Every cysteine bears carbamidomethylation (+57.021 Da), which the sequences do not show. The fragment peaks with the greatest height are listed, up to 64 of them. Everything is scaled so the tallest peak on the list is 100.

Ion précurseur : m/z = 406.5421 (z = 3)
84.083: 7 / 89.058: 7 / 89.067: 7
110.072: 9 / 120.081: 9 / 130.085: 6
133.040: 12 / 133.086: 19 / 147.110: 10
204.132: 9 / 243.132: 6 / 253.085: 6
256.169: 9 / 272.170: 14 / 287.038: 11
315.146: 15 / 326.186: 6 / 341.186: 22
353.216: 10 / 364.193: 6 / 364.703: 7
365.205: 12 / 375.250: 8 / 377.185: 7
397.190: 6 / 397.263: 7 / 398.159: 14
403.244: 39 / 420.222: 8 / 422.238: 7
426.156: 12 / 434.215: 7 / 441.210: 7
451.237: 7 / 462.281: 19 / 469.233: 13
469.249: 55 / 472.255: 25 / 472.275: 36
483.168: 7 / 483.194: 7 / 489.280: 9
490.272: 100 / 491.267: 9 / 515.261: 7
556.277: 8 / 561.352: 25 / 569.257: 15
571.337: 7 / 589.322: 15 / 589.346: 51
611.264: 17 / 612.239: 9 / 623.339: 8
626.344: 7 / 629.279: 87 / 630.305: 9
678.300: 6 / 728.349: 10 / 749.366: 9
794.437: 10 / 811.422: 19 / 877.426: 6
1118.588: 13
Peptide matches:
* RVFSVCGAHGK, probability 99%
Elemental formula: C52H84N18O14S
Monoisotopic mass: 1216.6135 Da
Mass error: -7.4 ppm
Species: Helicobacter pylori
Order not shown by the fragments: R1-F3, G7-A8
Explained peaks: 147.110 [y1], 204.132 [y2], 341.186 [y3], 469.249 [y5], 629.279 [y6], 315.146 [y6^2+], 728.349 [y7], 403.244 [b3], 490.272 [b4], 589.346 [b5], 749.366 [b6], 877.426 [b8], 130.085 [y1-NH3], 472.275 [b4-H2O], 571.337 [b5-H2O], 375.250 [a3], 462.281 [a4], 110.072 [imm H], 120.081 [imm F]

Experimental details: Experimental condition: organism: Helicobacter pylori. The peptides result from digestion with trypsin.